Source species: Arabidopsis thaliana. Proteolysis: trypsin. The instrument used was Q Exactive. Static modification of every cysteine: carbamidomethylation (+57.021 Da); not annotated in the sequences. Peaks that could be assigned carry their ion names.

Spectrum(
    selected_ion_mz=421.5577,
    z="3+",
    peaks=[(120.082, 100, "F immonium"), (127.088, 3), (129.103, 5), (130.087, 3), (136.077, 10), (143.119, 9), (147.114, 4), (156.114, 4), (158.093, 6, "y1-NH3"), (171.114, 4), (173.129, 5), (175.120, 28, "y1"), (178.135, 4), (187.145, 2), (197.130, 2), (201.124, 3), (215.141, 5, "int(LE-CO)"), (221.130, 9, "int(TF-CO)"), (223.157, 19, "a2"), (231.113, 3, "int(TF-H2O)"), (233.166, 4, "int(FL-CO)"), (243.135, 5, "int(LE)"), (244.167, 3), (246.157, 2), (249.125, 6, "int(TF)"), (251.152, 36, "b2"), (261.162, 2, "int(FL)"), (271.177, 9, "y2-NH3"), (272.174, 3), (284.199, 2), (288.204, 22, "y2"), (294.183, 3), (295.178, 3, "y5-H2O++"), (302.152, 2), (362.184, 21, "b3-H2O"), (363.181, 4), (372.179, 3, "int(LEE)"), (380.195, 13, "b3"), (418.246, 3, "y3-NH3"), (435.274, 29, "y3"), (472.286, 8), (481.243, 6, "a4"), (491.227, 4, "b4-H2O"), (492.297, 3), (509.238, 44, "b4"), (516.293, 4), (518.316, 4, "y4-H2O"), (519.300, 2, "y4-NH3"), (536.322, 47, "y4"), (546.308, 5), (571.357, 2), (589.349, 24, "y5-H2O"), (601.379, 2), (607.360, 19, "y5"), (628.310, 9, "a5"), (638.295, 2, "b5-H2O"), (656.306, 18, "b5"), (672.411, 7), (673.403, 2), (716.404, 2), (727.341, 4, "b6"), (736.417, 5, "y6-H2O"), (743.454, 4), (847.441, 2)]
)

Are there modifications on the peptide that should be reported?
No.

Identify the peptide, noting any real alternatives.
HLEEFATFLR
Confidence: confident, 99%

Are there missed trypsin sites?
Missed sites: 0.

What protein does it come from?
Arogenate dehydratase/prephenate dehydratase 2, chloroplastic (ADT2, Q9SSE7), residues 360 to 369; it is shared, with other genes numbering 3.

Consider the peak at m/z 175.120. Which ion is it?
The signal at m/z 175.120 corresponds to y1, namely the last residue (R), charge 1+.